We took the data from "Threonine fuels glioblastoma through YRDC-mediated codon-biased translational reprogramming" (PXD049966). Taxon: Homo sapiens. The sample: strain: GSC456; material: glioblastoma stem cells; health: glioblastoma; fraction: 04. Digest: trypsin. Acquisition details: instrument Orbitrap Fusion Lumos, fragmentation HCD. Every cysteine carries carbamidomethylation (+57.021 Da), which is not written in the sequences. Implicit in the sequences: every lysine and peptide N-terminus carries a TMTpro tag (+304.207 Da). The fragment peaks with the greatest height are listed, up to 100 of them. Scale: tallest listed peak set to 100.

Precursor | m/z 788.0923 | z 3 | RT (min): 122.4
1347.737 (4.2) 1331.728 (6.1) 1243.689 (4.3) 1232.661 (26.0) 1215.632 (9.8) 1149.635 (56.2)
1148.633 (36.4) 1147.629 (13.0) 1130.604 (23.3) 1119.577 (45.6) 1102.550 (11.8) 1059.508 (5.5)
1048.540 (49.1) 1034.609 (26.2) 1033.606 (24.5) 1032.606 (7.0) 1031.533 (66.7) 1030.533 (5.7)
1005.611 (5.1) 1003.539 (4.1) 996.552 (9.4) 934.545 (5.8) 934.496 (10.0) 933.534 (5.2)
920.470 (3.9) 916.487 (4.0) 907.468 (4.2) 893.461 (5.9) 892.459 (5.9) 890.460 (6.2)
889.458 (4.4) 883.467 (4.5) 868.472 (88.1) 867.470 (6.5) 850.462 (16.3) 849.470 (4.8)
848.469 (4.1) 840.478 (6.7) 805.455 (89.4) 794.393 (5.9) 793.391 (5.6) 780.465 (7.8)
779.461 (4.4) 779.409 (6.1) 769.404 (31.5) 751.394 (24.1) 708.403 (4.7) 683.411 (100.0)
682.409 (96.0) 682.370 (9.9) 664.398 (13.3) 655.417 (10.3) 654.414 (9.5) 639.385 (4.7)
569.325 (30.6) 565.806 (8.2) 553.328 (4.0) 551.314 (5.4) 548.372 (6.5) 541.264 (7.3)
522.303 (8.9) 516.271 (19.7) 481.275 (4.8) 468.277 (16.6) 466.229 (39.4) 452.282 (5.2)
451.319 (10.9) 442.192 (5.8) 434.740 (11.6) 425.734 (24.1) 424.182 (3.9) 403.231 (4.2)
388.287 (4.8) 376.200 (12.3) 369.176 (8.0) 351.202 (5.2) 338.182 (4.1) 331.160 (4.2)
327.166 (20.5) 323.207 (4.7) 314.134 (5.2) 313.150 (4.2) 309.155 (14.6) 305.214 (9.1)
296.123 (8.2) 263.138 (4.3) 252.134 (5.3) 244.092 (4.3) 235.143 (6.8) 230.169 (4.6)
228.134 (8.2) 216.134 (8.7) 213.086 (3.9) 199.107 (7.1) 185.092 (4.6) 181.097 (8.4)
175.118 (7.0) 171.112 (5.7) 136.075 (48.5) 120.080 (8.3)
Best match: FTESVYVLANEPSVALYR, very strong
Molecular formula: C103[13C]7H169N23[15N]2O32 | Mass error: +0.4 ppm | Share of listed intensity explained: 45% | Bond coverage: 15 of 17 | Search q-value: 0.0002 | From protein: BLOC-1-related complex subunit 8 (BORCS8, Q96FH0) | Position in protein: 17-34 | Species: Homo sapiens | Neutral mass: 2361.255 Da
Ions assigned: immonium F at 120.080 | immonium Y at 136.075 | int. VA at 171.112 | y1 at 175.118 | int. PS at 185.092 | int. VY-CO at 235.143 | int. NE at 244.092 | int. VY at 263.138 | int. EPS-H2O at 296.123 | cleaved tag at 305.214 | int. EPS at 314.134 | y2 at 338.182 | y7(2+) at 403.231 | b1 at 452.282 | y4 at 522.303 | b2 at 553.328 | b3 at 682.370 | y6 at 708.403 | b4-H2O at 751.394 | b4 at 769.404 | y7 at 805.455 | a5 at 840.478 | b5-H2O at 850.462 | b5 at 868.472 | y8-H2O at 916.487 | y8 at 934.496 | a6 at 1003.539 | y9-H2O at 1030.533 | b6 at 1031.533 | y9 at 1048.540 | y10-NH3 at 1102.550 | y10 at 1119.577 | b7 at 1130.604 | y11-NH3 at 1215.632 | y11 at 1232.661 | b8 at 1243.689 | y12 at 1331.728